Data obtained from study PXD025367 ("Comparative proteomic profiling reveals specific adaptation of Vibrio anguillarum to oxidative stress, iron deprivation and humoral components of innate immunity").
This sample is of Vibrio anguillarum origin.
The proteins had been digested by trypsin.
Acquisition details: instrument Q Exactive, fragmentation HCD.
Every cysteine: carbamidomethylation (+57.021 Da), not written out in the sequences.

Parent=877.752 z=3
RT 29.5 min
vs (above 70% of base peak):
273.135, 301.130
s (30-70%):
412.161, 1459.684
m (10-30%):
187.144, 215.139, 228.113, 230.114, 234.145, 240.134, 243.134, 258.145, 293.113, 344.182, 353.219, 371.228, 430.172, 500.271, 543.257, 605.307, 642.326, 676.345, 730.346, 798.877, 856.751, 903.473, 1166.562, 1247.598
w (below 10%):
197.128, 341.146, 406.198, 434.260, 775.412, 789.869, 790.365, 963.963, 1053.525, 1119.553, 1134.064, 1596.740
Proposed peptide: HYEIVFM(+15.99)VHPDQSEQVAGMIER [confident]
Calculated mass: 2630.2257 Da | Explained intensity: 67% | Bonds covered: 12 of 21 | Protein match: Small ribosomal subunit protein bS6 (rpsF, A0A191W130) | Species: Vibrio anguillarum | Precursor neutral mass: 2630.234 Da | Residues the ladder does not order: H1-Y2, F6-V8, P10-D11, S13-E14, G18-R22
Fragment matches: 301.13 -> b2, 273.14 -> a2, 412.16 -> b3-H2O, 1459.68 -> y13, 215.14 -> internal EI-CO, 543.26 -> b4, 430.17 -> b3, 293.11 -> internal YE, 1247.60 -> y11, 676.35 -> y6, 243.13 -> internal EI, 798.88 -> y14++, 642.33 -> b5, 903.47 -> y8, 605.31 -> y5, 730.35 -> y13++, 341.15 -> internal PDQ, 790.37 -> y14-NH3++, 775.41 -> y7, 789.87 -> y14-H2O++, 1119.55 -> y10, 1596.74 -> y14, 406.20 -> internal YEI